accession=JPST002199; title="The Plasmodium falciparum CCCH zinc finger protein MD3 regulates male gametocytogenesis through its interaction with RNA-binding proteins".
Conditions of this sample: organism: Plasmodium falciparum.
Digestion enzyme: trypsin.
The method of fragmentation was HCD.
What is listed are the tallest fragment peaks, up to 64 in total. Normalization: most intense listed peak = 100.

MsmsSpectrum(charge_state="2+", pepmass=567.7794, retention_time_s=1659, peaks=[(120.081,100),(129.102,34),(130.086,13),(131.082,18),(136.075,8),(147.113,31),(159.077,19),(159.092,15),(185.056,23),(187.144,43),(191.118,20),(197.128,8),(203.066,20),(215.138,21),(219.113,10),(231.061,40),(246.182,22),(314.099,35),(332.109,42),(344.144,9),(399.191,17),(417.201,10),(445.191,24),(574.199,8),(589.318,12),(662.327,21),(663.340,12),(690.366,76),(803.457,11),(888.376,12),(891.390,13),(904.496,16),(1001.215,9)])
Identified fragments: y1 +K = 147.113; y2 +V = 246.182; y5 +DDI = 589.318; y6 +T = 690.366; y7 +I = 803.457; y8 +T = 904.496; b2 +DD = 231.061; b3 +T = 332.109; b4 +I = 445.191; y1-H2O = 129.102; y1-NH3 = 130.086; b3-H2O = 314.099; a2 = 203.066; a4 = 417.201; int. TI-CO = 187.144; int. TI-H2O = 197.128; int. TI = 215.138; int. DDI = 344.144
Best hit: DDTITDDIVK, 0.99
Mods: none
Chemical formula: C47H79N11O21
Matched intensity: 61%
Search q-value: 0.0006
Residues whose order the peaks leave open: D6-I8